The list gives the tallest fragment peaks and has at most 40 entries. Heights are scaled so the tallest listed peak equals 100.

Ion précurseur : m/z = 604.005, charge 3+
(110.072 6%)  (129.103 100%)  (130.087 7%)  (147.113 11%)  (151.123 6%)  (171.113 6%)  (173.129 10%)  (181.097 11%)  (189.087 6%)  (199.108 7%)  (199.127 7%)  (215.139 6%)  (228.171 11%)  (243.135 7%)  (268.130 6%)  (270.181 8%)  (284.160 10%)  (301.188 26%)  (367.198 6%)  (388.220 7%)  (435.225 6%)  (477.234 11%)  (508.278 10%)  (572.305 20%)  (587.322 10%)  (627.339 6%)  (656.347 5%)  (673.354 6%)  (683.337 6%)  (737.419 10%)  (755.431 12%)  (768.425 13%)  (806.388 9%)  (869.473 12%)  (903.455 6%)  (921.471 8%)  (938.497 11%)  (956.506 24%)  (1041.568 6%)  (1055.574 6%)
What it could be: {"VKLESPTVST(-h2o)LTPSSPGK": "toss-up", "VKLESPTVSTLT(-h2o)PSSPGK": "long shot"}
Localization is not certain.
Annotated peaks (top candidate): 147.113 -> y1, 301.188 -> y3, 388.220 -> y4, 572.305 -> y6, 673.354 -> y7, 869.473 -> y9, 956.506 -> y10, 1055.574 -> y11, 627.339 -> y13^2, 228.171 -> b2, 755.431 -> b7, 129.103 -> y1-H2O, 130.087 -> y1-NH3, 284.160 -> y3-NH3, 768.425 -> y8-H2O, 938.497 -> y10-H2O, 737.419 -> b7-H2O, 171.113 -> int. PT-CO, 181.097 -> int. PT-H2O, 199.108 -> int. PT, 215.139 -> int. LT, 243.135 -> int. LE

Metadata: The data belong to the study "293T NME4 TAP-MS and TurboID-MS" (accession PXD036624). Sample species: Homo sapiens. The peptides come from proteins digested with trypsin. How were the spectra acquired? On Q Exactive HF, using HCD.